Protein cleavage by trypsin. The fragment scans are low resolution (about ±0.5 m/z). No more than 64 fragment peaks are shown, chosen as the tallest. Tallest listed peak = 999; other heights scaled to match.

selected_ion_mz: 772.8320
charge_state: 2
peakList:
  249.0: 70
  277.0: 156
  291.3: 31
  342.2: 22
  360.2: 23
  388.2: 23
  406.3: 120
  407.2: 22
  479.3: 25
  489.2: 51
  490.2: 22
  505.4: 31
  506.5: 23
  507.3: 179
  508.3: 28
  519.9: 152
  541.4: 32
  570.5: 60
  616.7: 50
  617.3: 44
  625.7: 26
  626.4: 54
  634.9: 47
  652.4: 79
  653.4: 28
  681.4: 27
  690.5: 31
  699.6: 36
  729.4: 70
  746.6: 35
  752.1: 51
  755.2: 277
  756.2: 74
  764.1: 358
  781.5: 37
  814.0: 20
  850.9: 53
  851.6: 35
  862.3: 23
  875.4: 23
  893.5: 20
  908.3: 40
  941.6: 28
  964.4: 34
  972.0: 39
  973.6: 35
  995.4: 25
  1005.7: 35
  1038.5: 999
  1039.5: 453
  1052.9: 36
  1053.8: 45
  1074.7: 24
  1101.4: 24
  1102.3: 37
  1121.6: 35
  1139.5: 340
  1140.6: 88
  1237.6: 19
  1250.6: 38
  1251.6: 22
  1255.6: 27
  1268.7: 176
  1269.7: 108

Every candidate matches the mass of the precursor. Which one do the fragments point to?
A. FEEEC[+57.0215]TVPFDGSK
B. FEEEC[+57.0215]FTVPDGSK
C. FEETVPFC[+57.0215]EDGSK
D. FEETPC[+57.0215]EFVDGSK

D fits best. Matched ions (b and y): 10 for A, 10 for B, 11 for C and 17 for D.

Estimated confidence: 0.99
Fragment matches: 277.0 (b2); 291.3 (y3); 406.3 (y4 or b3); 479.3 (a4); 489.2 (b4-H2O); 505.4 (y5); 507.3 (b4); 508.3 (b4 M+1); 519.9 (y9²⁺); 634.9 (y11²⁺); 652.4 (y6); 653.4 (y6 M+1); 764.1 (precursor-H2O²⁺); 781.5 (y7); 875.4 (b7-H2O); 893.5 (b7); 941.6 (y8); 1038.5 (y9); 1039.5 (y9 M+1); 1139.5 (y10); 1140.6 (y10 M+1); 1237.6 (b10-NH3); 1250.6 (y11-H2O); 1268.7 (y11); 1269.7 (y11 M+1)